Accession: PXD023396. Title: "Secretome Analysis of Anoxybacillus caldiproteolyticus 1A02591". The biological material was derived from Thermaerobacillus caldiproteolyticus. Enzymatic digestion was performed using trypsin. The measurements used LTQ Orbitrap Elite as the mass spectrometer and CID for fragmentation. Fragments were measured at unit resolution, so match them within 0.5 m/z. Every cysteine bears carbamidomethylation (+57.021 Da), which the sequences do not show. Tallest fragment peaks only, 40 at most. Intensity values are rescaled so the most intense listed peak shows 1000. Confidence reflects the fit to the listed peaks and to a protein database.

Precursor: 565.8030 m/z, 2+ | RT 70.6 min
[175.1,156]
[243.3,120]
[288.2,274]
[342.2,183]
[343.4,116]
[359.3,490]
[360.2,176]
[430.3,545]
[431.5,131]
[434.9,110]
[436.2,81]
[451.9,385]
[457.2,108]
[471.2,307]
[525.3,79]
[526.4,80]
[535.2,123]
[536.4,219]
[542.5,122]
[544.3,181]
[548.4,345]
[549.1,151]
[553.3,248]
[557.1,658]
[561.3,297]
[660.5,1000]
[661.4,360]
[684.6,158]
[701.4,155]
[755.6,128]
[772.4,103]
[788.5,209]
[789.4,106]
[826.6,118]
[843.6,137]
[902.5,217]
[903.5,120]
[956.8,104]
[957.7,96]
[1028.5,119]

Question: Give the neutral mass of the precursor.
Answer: 1129.591 Da, the result of (m/z minus 1.00728) times 2.

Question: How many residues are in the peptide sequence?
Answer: Length: 10 residues.

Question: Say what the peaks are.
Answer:
- y6, 660.5
- precursor-H2O++, 557.1
- y4, 430.3
- y3, 359.3
- y8++, 451.9
- y6 isotope, 661.4
- b4, 471.2
- y5, 561.3
- y2, 288.2
- b5-NH3, 553.3
- y8, 902.5
- y7, 788.5
- y3-NH3, 342.2
- y5-NH3, 544.3
- y1, 175.1
- b6, 701.4
- b8, 843.6
- y4 isotope, 431.5
- y8 isotope, 903.5
- y7 isotope, 789.4
- b7, 772.4

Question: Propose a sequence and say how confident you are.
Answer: LDNQVMAALR
P(correct): 99%

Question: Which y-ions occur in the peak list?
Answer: y1, y2, y3, y4, y5, y6, y7 and y8.

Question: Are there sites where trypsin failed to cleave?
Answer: No, none.

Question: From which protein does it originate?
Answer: Flavin reductase (DIM6/NTAB) family NADH-FMN oxidoreductase RutF (HNR31_000902, A0A7V9Z500), residues 140 to 149.

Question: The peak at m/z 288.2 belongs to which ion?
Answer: The peak at m/z 288.2 is y2: the last 2 residues (LR), charge 1+.